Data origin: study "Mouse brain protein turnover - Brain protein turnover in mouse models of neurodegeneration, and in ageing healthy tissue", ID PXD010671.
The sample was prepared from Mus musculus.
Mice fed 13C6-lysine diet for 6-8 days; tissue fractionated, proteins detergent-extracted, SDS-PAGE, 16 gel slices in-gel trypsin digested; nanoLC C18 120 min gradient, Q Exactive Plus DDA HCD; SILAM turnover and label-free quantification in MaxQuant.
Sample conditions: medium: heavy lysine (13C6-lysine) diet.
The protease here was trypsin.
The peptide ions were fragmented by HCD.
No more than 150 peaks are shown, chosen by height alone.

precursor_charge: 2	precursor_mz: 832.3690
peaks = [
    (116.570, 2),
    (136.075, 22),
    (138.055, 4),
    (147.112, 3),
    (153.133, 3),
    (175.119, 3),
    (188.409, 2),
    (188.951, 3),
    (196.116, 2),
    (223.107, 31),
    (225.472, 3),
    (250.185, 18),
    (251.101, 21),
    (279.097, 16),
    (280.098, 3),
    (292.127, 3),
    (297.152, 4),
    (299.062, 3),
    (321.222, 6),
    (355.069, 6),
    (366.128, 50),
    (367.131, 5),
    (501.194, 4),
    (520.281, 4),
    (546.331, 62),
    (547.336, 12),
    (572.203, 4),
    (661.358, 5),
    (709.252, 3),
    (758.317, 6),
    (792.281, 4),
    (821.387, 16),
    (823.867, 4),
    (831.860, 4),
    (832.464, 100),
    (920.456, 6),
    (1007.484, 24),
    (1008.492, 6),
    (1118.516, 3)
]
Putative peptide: SYDYQSVC(+57.02)DPGAAPK(+6.02)
Reliability: almost certain
Elemental formula: C65[13C]6H104N18O26S
Calculated monoisotopic mass: 1662.7291 Da
Precursor error: -3.4 ppm
Explained intensity: 66%
Source protein: Voltage-dependent calcium channel subunit alpha-2/delta-1 (Cacna2d1, O08532)
Location: 897-911
Organism: Mus musculus
Order not shown by the fragments: S1-Y2, Y4-Q5, P10-A12
What each peak is:
153.133  y1 +K(+6.02)
250.185  y2 +P
321.222  y3 +A
546.331  y6 +PGA
661.358  y7 +D
821.387  y8 +C(+57.02)
920.456  y9 +V
1007.484  y10 +S
251.101  b2 +SY
366.128  b3 +D
1118.516  y11-17
223.107  a2
279.097  internal YD
292.127  internal YQ
297.152  internal PGAA
136.075  immonium Y
280.098  internal YD M+1
367.131  b3 M+1
547.336  y6 M+1
1008.492  y10 M+1